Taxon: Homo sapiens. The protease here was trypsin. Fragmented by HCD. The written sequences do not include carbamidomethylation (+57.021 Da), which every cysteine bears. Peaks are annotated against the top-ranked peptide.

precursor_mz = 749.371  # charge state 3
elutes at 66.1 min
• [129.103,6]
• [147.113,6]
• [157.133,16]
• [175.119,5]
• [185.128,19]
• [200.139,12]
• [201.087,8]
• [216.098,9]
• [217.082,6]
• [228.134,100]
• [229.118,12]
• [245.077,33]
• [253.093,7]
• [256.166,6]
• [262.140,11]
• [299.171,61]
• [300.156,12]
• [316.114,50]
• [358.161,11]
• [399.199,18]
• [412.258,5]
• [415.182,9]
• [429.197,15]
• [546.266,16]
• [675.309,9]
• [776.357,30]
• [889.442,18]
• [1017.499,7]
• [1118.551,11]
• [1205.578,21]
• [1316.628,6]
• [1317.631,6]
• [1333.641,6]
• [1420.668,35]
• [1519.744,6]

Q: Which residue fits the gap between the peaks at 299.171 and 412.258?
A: Between the peaks lies a gap of 113.087, matching leucine or isoleucine (L/I), for which the residue mass is 113.084.

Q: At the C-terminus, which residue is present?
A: Lysine, i.e. K.

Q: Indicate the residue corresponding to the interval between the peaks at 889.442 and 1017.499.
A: Taking the difference yields 128.057, in agreement with glutamine (Q), residue mass 128.059.

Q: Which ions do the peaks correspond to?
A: y1 = 147.113; y2 = 262.140; y3 = 399.199; y4 = 546.266; y5 = 675.309; y6 = 776.357; y7 = 889.442; y8 = 1017.499; y9 = 1118.551; y10 = 1205.578; y11 = 1333.641; y12 = 1420.668; y13 = 1519.744; b2 = 228.134; b3 = 299.171; b4 = 412.258; y1-H2O = 129.103; a2 = 200.139; internal-LA-CO = 157.133; internal-LA = 185.128; internal-EA = 201.087; internal-SQ = 216.098; internal-DE-CO = 217.082; internal-LD = 229.118; internal-DE = 245.077; internal-HD = 253.093; internal-ALD = 300.156; internal-DEA = 316.114; internal-LDE = 358.161; internal-DEAV = 415.182; internal-ALDE = 429.197

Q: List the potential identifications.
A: [+43.0058]-ALALDEAVSQSTQITEFHDK (confidence 99%)

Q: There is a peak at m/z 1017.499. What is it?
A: Identity of m/z 1017.499: y8 - the last 8 residues (QITEFHDK), charge 1+.